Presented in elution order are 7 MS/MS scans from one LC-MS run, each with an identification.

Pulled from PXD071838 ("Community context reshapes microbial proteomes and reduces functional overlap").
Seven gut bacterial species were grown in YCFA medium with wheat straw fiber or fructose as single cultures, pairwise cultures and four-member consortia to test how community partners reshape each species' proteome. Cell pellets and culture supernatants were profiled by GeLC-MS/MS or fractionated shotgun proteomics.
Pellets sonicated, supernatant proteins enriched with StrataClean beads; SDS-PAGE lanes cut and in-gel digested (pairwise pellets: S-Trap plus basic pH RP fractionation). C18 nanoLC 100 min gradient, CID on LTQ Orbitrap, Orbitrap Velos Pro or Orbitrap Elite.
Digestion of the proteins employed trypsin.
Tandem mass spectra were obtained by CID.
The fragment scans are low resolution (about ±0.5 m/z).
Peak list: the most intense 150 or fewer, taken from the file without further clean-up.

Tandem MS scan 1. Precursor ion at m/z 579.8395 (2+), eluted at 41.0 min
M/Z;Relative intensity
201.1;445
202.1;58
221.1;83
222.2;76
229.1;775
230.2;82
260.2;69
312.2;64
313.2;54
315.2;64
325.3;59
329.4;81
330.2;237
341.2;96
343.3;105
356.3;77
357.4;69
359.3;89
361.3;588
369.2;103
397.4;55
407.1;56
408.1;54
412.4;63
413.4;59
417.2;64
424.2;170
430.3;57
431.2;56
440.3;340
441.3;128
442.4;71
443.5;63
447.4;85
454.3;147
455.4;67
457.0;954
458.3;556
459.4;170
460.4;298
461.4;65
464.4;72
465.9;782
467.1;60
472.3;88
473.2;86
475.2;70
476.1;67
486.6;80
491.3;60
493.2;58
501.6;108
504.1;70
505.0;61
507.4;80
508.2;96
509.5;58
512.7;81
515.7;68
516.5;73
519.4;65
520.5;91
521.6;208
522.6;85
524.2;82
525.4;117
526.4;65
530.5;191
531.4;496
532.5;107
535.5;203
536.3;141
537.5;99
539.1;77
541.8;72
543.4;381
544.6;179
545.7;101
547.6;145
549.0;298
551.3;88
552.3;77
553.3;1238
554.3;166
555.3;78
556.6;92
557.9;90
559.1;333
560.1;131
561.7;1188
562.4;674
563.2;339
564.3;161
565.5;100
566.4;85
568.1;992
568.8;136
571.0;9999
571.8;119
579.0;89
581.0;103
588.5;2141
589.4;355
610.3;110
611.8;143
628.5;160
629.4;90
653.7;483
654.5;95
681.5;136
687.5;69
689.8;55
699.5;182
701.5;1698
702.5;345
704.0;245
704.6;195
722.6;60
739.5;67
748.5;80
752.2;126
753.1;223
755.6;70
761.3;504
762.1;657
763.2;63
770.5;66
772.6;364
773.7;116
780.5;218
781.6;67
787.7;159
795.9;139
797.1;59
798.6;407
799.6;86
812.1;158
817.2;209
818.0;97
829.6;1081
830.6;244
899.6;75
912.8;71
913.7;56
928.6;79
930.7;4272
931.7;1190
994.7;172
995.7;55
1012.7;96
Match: VETGAIGAVTIK
Match probability: 0.99
Identified fragments:
201.1,a2+
229.1,b2+
330.2,b3+
361.3,y3+
440.3,b5-H2O+
441.3,b5-H2O+ M+1
457.0,y10-H2O++
458.3,b5+
459.4,b5+ M+1
460.4,y4+
461.4,y4+ M+1
465.9,y10++
531.4,y5+
532.5,y5+ M+1
543.4,a6+
553.3,b6-H2O+
554.3,b6-H2O+ M+1
571.0,prec-H2O++
588.5,y6+
589.4,y6+ M+1
701.5,y7+
702.5,y7+ M+1
772.6,y8+
773.7,y8+ M+1
780.5,b9-H2O+
781.6,b9-H2O+ M+1
798.6,b9+
799.6,b9+ M+1
829.6,y9+
830.6,y9+ M+1
930.7,y10+
931.7,y10+ M+1

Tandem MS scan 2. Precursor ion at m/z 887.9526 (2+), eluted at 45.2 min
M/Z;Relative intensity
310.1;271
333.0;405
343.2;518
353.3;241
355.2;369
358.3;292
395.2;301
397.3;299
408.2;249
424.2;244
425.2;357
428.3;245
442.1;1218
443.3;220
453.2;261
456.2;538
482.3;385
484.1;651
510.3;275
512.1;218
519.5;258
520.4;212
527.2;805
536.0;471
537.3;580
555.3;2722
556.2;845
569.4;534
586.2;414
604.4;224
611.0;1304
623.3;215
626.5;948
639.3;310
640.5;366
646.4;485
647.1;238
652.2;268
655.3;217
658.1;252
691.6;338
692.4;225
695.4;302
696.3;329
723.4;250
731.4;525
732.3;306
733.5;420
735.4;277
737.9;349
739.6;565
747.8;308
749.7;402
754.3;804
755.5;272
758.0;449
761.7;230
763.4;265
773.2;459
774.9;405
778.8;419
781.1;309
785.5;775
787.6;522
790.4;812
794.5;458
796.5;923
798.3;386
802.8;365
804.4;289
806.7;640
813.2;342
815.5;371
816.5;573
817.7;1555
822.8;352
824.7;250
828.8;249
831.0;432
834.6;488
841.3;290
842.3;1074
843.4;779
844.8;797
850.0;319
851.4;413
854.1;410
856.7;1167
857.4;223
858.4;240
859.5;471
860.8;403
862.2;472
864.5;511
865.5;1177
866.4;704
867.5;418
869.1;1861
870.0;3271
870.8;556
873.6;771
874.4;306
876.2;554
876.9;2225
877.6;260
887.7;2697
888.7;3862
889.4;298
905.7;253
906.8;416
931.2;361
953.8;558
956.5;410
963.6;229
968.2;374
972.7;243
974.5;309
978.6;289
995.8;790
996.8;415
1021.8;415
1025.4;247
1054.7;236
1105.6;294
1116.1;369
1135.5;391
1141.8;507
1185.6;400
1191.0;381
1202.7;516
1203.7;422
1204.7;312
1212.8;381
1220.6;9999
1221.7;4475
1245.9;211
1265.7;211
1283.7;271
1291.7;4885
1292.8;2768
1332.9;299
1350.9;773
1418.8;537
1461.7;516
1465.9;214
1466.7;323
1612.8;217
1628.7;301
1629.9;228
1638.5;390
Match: IAEGIAPQLQQNSDYK
Match probability: 0.99
Identified fragments:
310.1,y2+
343.2,a4+
353.3,b4-H2O+
425.2,y3+
527.2,a6+
537.3,b6-H2O+
555.3,b6+
556.2,b6+ M+1
611.0,y10++
626.5,y5+
754.3,y6+
864.5,y7-H2O+
865.5,y7-NH3+ or a9+
1105.6,y9-H2O+
1220.6,y10+
1221.7,y10+ M+1
1291.7,y11+
1292.8,y11+ M+1
1461.7,y13+
1465.9,b14+
1628.7,b15+
1629.9,b15+ M+1

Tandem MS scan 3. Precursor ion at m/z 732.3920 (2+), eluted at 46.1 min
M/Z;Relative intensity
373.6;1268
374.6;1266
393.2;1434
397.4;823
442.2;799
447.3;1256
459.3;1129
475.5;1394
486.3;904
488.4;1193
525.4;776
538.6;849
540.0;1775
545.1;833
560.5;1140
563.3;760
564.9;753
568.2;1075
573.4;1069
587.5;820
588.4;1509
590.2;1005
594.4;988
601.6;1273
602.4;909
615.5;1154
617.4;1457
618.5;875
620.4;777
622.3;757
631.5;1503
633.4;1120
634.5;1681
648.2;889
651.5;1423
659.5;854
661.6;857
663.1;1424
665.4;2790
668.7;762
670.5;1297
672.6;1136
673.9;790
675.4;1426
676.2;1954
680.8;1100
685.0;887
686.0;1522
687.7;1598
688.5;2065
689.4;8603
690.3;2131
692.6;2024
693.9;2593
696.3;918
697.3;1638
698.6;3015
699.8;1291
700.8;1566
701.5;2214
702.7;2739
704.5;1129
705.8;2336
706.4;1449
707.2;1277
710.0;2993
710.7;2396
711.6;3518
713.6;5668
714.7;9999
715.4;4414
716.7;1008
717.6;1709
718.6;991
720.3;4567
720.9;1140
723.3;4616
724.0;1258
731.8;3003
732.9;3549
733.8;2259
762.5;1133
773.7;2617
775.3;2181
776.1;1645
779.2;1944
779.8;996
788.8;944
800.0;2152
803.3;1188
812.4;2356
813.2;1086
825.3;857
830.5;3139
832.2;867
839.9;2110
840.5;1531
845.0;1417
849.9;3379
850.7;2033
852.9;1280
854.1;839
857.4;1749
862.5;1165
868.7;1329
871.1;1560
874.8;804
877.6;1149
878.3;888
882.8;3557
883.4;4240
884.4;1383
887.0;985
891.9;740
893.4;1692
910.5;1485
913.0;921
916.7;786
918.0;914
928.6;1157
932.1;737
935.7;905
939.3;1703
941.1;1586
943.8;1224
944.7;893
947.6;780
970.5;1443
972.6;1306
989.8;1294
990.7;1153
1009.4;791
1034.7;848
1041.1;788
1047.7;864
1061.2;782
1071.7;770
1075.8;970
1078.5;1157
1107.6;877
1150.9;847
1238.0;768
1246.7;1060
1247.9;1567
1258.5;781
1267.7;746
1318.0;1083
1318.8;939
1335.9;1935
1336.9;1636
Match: KNDYILELQEAK
Match probability: 0.90
Identified fragments:
588.4,y5+
617.4,b5-NH3+
634.5,b5+
668.7,y11++
723.3,prec-H2O++
830.5,y7+
1246.7,b10+

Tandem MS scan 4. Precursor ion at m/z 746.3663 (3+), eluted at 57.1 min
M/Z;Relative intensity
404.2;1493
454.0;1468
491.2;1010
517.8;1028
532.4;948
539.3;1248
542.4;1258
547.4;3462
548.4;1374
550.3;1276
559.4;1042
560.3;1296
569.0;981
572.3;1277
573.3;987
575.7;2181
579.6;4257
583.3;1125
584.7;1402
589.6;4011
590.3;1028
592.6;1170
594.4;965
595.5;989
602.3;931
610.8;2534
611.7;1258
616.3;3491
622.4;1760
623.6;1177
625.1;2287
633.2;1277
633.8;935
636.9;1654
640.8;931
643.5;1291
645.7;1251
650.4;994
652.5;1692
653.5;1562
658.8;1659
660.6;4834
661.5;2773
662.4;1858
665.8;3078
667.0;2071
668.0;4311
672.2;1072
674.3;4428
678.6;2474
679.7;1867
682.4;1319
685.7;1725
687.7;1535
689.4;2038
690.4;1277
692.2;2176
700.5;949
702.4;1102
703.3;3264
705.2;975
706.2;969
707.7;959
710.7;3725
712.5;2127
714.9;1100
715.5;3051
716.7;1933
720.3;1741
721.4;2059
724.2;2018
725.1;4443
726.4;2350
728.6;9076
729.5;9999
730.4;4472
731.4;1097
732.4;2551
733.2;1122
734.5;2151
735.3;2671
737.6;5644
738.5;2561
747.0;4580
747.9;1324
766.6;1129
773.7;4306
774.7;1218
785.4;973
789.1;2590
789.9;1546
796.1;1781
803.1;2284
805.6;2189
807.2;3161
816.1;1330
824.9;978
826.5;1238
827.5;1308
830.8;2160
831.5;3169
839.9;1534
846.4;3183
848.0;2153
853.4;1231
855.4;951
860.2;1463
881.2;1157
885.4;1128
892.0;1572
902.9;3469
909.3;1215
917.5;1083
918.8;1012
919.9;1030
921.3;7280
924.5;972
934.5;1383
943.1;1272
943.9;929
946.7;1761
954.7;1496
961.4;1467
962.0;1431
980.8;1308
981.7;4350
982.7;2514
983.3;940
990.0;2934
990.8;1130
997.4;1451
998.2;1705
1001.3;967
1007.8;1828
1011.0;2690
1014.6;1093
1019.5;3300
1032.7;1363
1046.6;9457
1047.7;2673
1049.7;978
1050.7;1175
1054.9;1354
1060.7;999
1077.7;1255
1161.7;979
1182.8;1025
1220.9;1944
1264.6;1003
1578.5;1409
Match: EAPVYEDQQTSSEILETGIK
Match probability: 0.90
Identified fragments:
542.4,b5-H2O+
547.4,y5+
548.4,y5+ M+1
560.3,b5+
589.6,y11++
625.1,b11++
660.6,y6+
689.4,b6+
773.7,y7+
774.7,y7+ M+1
902.9,y8+
921.3,y16++
1019.5,y18++
1054.9,y19++
1060.7,b9+
1161.7,b10+

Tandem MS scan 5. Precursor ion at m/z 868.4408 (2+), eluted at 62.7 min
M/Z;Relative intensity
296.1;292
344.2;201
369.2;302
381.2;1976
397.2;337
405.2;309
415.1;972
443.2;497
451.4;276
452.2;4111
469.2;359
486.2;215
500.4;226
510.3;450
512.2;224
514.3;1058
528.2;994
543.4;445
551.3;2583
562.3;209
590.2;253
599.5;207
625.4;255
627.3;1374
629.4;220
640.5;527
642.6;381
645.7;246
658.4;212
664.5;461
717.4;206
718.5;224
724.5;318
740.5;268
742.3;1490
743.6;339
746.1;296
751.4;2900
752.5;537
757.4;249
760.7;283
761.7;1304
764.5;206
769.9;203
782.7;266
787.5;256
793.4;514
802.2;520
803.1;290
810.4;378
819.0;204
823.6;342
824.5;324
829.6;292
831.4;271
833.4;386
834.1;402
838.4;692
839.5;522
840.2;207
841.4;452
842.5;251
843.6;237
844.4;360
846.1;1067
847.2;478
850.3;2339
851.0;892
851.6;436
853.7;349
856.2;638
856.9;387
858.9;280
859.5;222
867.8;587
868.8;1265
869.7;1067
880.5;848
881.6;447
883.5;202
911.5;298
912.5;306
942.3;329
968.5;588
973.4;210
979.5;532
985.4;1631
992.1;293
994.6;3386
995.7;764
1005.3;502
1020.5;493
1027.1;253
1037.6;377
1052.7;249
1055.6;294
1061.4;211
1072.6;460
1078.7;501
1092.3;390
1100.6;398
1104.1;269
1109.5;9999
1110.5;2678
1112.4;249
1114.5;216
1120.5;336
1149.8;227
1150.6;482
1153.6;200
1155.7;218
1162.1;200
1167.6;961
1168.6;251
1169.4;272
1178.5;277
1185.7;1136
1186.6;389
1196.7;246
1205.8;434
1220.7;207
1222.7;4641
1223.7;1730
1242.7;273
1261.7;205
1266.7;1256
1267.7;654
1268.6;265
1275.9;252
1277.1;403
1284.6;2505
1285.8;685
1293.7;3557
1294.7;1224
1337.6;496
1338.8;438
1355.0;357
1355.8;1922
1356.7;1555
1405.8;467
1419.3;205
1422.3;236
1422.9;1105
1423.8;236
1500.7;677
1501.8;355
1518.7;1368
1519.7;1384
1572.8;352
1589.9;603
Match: VDVEALDNESLVAYAK
Match probability: 0.99
Identified fragments:
296.1,b3-H2O+
381.2,y3+
443.2,b4+
452.2,y4+
486.2,a5+
514.3,b5+
551.3,y5+
627.3,b6+
664.5,y6+
742.3,b7+
751.4,y7+
752.5,y7+ M+1
761.7,y14++
838.4,b8-H2O+
880.5,y8+
881.6,y8+ M+1
968.5,b9-NH3+
985.4,b9+
994.6,y9+
995.7,y9+ M+1
1072.6,b10+
1109.5,y10+
1110.5,y10+ M+1
1167.6,b11-H2O+
1185.7,b11+
1186.6,b11+ M+1
1222.7,y11+
1223.7,y11+ M+1
1266.7,b12-H2O+
1284.6,b12+
1285.8,b12+ M+1
1293.7,y12+
1294.7,y12+ M+1
1355.8,b13+
1356.7,b13+ M+1
1422.9,y13+
1423.8,y13+ M+1
1500.7,b14-H2O+
1518.7,b14+
1519.7,b14+ M+1
1572.8,b15-NH3+

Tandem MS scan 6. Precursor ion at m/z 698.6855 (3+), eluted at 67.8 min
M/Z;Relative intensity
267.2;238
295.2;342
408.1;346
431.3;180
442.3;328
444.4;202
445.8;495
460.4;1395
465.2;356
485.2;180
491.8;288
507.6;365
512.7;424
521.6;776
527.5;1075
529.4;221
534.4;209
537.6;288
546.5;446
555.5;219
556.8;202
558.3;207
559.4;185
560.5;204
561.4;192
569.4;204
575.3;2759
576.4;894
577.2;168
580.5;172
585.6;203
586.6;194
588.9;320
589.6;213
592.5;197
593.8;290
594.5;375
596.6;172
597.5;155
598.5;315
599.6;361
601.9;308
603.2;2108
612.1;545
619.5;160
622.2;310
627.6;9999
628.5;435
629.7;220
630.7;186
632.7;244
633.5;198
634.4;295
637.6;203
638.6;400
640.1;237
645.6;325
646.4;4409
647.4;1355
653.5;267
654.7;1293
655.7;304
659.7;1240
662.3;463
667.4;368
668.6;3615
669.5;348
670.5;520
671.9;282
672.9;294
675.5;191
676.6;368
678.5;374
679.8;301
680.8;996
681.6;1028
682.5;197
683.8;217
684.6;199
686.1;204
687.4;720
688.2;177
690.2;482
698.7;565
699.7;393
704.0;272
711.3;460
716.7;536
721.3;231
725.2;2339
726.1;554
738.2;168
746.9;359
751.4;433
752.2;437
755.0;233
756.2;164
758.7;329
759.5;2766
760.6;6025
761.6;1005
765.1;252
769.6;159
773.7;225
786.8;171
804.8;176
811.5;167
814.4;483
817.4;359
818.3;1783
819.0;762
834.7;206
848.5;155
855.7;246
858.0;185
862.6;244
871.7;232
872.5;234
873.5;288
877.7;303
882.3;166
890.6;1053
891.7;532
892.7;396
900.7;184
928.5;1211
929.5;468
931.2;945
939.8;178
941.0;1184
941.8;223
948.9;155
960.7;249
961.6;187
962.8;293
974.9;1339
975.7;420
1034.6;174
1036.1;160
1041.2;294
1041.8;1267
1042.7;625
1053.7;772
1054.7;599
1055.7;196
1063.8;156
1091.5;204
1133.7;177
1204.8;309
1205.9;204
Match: GIDGTKDQLIYMIADPESK
Match probability: 0.99
Identified fragments:
444.4,b5+
460.4,y4+
527.5,y9++
575.3,y5+
576.4,y5+ M+1
603.2,b11++
646.4,y6+
647.4,y6+ M+1
659.7,b12-H2O++
668.6,b12++
687.4,b7+
688.2,b7+ M+1
725.2,b13++
759.5,y7+
760.6,b14++
818.3,b15++
890.6,y8+
891.7,y8+ M+1
928.5,b9+
929.5,b9+ M+1
931.2,b17++
974.9,b18++
1041.8,b10+
1042.7,b10+ M+1
1053.7,y9+
1054.7,y9+ M+1
1204.8,b11+
1205.9,b11+ M+1

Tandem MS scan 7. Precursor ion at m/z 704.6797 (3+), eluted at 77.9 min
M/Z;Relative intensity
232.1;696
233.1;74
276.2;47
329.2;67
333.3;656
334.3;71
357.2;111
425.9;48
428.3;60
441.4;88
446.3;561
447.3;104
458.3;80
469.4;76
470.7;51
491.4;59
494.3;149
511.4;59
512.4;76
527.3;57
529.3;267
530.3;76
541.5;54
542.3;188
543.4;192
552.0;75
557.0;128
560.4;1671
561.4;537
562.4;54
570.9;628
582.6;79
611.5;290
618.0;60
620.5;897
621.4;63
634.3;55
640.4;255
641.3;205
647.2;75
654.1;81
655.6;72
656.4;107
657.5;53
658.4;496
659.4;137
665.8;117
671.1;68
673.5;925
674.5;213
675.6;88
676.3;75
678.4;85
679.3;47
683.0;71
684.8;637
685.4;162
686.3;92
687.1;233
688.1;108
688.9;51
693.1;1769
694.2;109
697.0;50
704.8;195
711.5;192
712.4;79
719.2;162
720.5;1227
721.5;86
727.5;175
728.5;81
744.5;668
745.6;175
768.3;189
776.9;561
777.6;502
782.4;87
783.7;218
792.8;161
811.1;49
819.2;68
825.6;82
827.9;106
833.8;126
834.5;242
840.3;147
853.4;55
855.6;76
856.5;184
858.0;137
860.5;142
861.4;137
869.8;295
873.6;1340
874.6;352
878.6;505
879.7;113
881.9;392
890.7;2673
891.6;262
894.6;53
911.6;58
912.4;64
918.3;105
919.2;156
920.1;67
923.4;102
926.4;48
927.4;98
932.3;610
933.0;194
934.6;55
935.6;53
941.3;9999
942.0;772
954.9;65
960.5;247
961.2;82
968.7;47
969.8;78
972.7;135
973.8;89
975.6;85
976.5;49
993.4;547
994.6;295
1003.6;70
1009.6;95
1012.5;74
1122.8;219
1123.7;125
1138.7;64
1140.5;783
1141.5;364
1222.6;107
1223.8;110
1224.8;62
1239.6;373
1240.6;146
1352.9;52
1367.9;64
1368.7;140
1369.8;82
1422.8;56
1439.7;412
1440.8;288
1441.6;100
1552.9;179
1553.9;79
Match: QDITAEGYDFVEAINLTGR
Match probability: 0.99
Identified fragments:
232.1,y2+
333.3,y3+
446.3,y4+
447.3,y4+ M+1
529.3,b5+
530.3,b5+ M+1
560.4,y5+
561.4,y5+ M+1
570.9,b10++
611.5,b11-H2O++
620.5,b11++
640.4,b6-H2O+
658.4,b6+
659.4,b6+ M+1
673.5,y6+
674.5,y6+ M+1
684.8,b12++
720.5,b13++
744.5,y7+
745.6,y7+ M+1
776.9,b14++
873.6,y8+
874.6,y8+ M+1
890.7,b16++
941.3,b17++
960.5,b18-H2O++
993.4,b9+
994.6,b9+ M+1
1140.5,b10+
1141.5,b10+ M+1
1239.6,b11+
1240.6,b11+ M+1
1439.7,b13+
1440.8,b13+ M+1